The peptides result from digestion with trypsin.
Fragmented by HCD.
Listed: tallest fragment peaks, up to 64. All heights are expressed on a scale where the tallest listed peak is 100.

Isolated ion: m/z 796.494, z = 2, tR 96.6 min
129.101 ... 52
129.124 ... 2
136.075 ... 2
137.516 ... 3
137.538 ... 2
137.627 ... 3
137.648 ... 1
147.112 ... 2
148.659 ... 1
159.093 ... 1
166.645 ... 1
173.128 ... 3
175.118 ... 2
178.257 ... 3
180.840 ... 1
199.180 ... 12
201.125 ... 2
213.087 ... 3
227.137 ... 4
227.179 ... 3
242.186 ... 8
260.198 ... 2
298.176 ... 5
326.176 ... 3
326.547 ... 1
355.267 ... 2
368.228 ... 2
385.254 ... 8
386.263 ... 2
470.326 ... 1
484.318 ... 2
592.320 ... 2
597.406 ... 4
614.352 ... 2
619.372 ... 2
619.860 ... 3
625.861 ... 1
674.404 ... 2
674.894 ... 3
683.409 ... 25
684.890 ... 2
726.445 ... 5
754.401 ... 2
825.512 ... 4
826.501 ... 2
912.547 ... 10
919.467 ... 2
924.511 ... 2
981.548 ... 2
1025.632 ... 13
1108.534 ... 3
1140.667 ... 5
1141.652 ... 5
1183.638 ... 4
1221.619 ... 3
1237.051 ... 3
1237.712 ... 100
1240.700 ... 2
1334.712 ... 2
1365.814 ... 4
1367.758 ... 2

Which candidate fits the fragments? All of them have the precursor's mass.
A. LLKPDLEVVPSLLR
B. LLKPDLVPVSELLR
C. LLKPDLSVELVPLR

It's C: LLKPDLSVELVPLR. Matched b and y fragment ions: 10 for A, 10 for B and 15 for C.

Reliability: 99%
Assignments: 1237.712 -> y(11), 683.409 -> y(12)²⁺, 1025.632 -> y(9), 199.180 -> a(2), 912.547 -> y(8), 385.254 -> y(3), 242.186 -> int LK, 726.445 -> y(6), 1140.667 -> y(10), 597.406 -> y(5), 1365.814 -> y(12), 825.512 -> y(7), 213.087 -> int PD, 674.894 -> y(12)-NH3²⁺, 227.179 -> b(2), 368.228 -> y(3)-NH3, 674.404 -> y(12)-H2O²⁺, 175.118 -> y(1), 619.372 -> y(11)²⁺, 355.267 -> b(3), 484.318 -> y(4)